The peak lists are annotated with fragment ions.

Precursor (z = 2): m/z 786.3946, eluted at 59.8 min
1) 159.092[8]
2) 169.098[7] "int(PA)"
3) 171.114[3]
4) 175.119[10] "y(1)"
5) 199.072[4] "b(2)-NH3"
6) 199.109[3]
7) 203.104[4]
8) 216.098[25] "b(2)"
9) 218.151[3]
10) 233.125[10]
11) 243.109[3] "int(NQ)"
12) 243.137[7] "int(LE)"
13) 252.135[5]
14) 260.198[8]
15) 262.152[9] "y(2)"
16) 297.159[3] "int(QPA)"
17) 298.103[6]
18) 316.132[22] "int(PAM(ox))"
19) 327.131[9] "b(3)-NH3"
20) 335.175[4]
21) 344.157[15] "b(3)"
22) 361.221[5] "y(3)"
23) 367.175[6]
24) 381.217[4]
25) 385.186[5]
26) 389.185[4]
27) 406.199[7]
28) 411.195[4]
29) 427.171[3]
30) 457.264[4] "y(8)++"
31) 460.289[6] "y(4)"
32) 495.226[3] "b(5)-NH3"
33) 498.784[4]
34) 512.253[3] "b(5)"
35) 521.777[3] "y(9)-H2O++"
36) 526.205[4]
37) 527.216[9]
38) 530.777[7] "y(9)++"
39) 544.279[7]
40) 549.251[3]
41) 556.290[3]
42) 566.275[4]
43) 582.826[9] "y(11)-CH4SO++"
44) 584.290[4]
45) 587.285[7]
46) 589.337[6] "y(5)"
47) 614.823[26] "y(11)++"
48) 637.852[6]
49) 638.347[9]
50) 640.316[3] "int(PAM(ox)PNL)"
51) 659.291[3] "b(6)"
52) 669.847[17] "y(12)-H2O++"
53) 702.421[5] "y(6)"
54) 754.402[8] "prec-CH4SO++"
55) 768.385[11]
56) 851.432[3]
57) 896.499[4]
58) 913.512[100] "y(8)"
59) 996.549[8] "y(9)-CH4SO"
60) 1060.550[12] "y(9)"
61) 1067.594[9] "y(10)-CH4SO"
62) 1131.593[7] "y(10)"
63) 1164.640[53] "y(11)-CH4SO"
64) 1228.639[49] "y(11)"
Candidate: TNQPAM(ox)PNLEVVSR
Assignment confidence: 99%
Mods: oxidation on M6
Calculated monoisotopic mass: 1570.7773 Da
Cleavages seen: 11 of 13
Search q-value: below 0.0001
Protein match: Perilipin (692833, Q2F665)
Location: 4-17
Organism: Bombyx mori
Order not shown by the fragments: T1-N2, P7-N8

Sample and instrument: Species sampled: Bombyx mori. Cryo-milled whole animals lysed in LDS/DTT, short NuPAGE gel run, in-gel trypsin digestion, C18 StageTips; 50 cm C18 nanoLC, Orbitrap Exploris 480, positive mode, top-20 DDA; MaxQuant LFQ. Sample conditions: material: whole animal; time: pupa, day 3 post-pupation; stage: pupa. Peptides were produced with trypsin as the protease. Precursors were fragmented using HCD; instrument: Orbitrap Exploris 480.